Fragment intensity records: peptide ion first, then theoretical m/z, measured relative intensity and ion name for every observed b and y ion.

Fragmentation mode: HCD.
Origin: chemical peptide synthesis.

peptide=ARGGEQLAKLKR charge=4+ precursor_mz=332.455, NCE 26
143.087, 12 "b3^2"
175.119, 241 "y1"
208.653, 24 "y3^2"
228.146, 133 "b2"
236.119, 169 "b5^2"
243.510, 12 "y6^3"
272.700, 253 "y4^2"
285.167, 60 "b3"
300.148, 48 "b6^2"
303.214, 193 "y2"
308.219, 892 "y5^2"
342.188, 711 "b4"
364.761, 1000 "y6^2"
416.298, 518 "y3"
419.258, 24 "y11^3"
428.790, 145 "y7^2"
471.231, 590 "b5"
544.393, 241 "y4"
599.290, 217 "b6"
615.430, 229 "y5"

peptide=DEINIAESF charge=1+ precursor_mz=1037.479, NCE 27
166.086, 20 "y1"
245.077, 310 "b2"
253.118, 60 "y2"
358.161, 350 "b3"
382.161, 30 "y3"
453.198, 30 "y4"
472.204, 1000 "b4"
566.282, 50 "y5"
585.288, 560 "b5"
656.325, 190 "b6"
680.325, 30 "y6"
785.368, 120 "b7"
872.400, 60 "b8"

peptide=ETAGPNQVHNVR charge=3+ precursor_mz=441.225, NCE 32
175.119, 220 "y1"
231.098, 50 "b2"
263.148, 90 "y4^2"
274.187, 80 "y2"
312.682, 40 "y5^2"
376.712, 30 "y6^2"
388.230, 330 "y3"
433.733, 350 "y7^2"
482.260, 710 "y8^2"
510.770, 820 "y9^2"
525.289, 1000 "y4"
546.289, 240 "y10^2"
596.813, 30 "y11^2"
624.358, 570 "y5"
752.416, 370 "y6"
866.459, 320 "y7"
963.512, 30 "y8"

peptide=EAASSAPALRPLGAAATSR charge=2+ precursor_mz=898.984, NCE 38
175.119, 488 "y1"
201.087, 390 "b2"
262.151, 98 "y2"
272.124, 244 "b3"
359.156, 49 "b4"
363.199, 49 "y3"
434.236, 49 "y4"
446.188, 73 "b5"
500.288, 24 "y10^2"
505.273, 49 "y5"
517.225, 73 "b6"
576.310, 49 "y6"
633.331, 146 "y7"
640.875, 195 "y13^2"
676.394, 98 "y14^2"
719.910, 49 "y15^2"
746.416, 49 "y8"
763.426, 49 "y16^2"
798.944, 24 "y17^2"
834.463, 219 "y18^2"
843.468, 1000 "y9"
954.500, 122 "b10"
1164.637, 49 "b12"
1280.743, 24 "y13"
1363.733, 24 "b15"
1434.770, 24 "b16"
1622.850, 49 "b18"

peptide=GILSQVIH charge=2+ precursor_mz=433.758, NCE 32
156.077, 1000 "y1"
171.113, 380 "b2"
269.161, 630 "y2"
284.197, 50 "b3"
348.706, 20 "y6^2"
368.229, 180 "y3"
371.229, 10 "b4"
496.288, 120 "y4"
583.320, 720 "y5"
696.404, 380 "y6"

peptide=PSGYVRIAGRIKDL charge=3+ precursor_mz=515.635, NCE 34
132.102, 20 "y1"
185.092, 30 "b2"
570.864, 20 "y10^2"
649.888, 20 "b12^2"
652.396, 20 "y11^2"
680.907, 310 "y12^2"
701.430, 10 "y6"
707.402, 10 "b13^2"
724.423, 1000 "y13^2"
772.468, 10 "y7"
885.552, 20 "y8"

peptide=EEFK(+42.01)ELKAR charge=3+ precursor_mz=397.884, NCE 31
175.119, 160 "y1"
187.629, 50 "y3^2"
244.171, 160 "y4^2"
246.156, 330 "y2"
259.092, 10 "b2"
308.692, 50 "y5^2"
374.251, 350 "y3"
393.745, 1000 "y6^2"
467.279, 420 "y7^2"
487.335, 430 "y4"
616.378, 690 "y5"
786.483, 160 "y6"